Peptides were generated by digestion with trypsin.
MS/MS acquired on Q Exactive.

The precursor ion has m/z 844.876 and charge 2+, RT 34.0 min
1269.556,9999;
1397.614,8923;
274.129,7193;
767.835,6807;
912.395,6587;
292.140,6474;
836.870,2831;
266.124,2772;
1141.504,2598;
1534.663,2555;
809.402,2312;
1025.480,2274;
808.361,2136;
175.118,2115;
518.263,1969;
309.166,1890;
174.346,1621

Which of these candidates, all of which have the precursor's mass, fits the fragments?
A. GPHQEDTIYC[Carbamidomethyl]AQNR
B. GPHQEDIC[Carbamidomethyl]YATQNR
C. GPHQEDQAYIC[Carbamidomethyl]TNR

B, sequence GPHQEDIC[Carbamidomethyl]YATQNR. Ion matches (b and y): 7 for A, 9 for B and 7 for C.

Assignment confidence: high
Fragment annotation: y1 at 175.118, y4 at 518.263, y7 at 912.395, y8 at 1025.480, y10 at 1269.556, y11 at 1397.614, y12 at 1534.663, y12(2+) at 767.835, b3 at 292.140, b3-H2O at 274.129, internal HQ at 266.124